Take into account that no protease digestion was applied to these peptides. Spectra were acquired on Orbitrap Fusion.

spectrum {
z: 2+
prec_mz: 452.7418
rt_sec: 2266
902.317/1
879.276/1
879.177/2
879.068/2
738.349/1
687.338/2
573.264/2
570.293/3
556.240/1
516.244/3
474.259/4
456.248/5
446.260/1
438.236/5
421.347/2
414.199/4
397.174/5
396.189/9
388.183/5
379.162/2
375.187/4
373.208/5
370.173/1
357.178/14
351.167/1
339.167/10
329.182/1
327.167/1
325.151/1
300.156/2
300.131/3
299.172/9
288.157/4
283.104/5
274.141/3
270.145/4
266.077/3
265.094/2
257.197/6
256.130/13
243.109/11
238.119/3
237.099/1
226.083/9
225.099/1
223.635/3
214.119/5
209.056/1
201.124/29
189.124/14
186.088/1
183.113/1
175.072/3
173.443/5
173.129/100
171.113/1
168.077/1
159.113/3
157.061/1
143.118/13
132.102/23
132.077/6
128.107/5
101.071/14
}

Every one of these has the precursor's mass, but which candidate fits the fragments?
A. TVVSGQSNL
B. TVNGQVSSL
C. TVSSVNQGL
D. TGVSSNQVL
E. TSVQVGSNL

Option C: TVSSVNQGL. b and y ions matched to peaks: 2 for A, 2 for B, 6 for C, 1 for D and 2 for E.

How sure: 99%
Assigned peaks: immonium Q at 101.071, y1 at 132.102, int. SS-H2O at 157.061, y2-H2O at 171.113, a2 at 173.129, int. SS at 175.072, b2-H2O at 183.113, int. QG at 186.088, y2 at 189.124, b2 at 201.124, int. VN at 214.119, int. NQ at 243.109, int. VSS-H2O at 256.130, b3-H2O at 270.145, int. VSS at 274.141, b3 at 288.157, y3-H2O at 299.172, int. NQG at 300.131, y3-NH3 at 300.156, b4-H2O at 357.178, int. VSSV at 373.208, b4 at 375.187, int. SSVN at 388.183, y4-NH3 at 414.199, a5 at 446.260, b5-H2O at 456.248, b5 at 474.259, b6-H2O at 570.293, y7-NH3 at 687.338